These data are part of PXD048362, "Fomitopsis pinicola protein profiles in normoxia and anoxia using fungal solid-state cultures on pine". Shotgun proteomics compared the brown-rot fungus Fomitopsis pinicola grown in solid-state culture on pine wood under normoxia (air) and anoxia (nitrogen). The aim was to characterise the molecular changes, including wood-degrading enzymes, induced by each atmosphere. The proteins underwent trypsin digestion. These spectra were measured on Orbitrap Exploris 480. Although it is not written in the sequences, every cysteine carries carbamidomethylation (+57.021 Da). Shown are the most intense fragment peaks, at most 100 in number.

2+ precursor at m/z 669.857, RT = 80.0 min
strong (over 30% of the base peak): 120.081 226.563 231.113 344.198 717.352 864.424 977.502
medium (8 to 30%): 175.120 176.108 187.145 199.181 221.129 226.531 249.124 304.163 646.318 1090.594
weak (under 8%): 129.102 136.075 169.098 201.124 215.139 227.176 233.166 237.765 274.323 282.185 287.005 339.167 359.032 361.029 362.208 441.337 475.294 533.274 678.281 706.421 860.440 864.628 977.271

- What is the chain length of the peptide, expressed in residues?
  Length: 11 residues.

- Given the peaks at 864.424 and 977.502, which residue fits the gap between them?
  The match is leucine or isoleucine (L/I): gap 113.078, residue mass 113.084.

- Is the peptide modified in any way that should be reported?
  No reportable modification.

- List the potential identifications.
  {"FTLIFANVEER": "99%"}

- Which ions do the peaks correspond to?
  175.120 is y1, 304.163 is y2, 646.318 is y5, 717.352 is y6, 864.424 is y7, 977.502 is y8, 1090.594 is y9, 249.124 is b2, 362.208 is b3, 475.294 is b4, 231.113 is b2-H2O, 344.198 is b3-H2O, 221.129 is a2, 187.145 is int(TL-CO), 199.181 is int(LI-CO), 215.139 is int(TL), 227.176 is int(LI), 120.081 is immonium F

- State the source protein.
  NADH-cytochrome b5 reductase (DAEQUDRAFT_815530, A0A165KVI6, Daedalea quercina), residues 235 to 245 (other genes whose proteins hold it: 1).